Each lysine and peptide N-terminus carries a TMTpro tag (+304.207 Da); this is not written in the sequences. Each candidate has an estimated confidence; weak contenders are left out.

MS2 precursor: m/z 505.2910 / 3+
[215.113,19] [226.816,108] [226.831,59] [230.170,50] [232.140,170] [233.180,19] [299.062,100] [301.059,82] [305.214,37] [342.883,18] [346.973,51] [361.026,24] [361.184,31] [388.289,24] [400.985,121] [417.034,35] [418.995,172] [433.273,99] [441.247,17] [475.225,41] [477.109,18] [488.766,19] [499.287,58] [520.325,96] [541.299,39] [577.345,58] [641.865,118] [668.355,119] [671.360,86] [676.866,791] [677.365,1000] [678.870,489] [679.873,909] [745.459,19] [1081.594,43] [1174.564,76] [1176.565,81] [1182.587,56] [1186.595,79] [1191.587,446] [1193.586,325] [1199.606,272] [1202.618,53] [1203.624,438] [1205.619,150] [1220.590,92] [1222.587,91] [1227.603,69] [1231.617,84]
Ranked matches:
* QSSKNEGR (confidence 90%)
Mass error: +0.4 ppm
Intensity explained: 11%
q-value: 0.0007
Observed mass: 1512.851 Da
Residues whose order the peaks leave open: S2-K4, G7-R8
Fragment matches: 232.140 = y2, 361.184 = y3, 475.225 = y4, 1081.594 = y7, 541.299 = y7²⁺, 433.273 = b1, 520.325 = b4²⁺, 577.345 = b5²⁺, 641.865 = b6²⁺, 215.113 = y2-NH3, 499.287 = p-H2O³⁺, 305.214 = whole tag

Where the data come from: Sampled organism(s): Bdellovibrio bacteriovorus HD100. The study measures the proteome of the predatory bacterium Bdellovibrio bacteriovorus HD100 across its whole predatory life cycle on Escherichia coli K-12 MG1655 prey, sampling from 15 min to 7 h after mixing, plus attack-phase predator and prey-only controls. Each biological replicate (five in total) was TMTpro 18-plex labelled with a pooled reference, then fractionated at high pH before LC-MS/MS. Recorded for this sample: strain: HD100 and K-12 MG1655; material: cell pellet; genotype: wild type; medium: Ca/HEPES buffer. Peptides were generated by digestion with trypsin. The mass spectrometer used for acquisition was Orbitrap Fusion Lumos.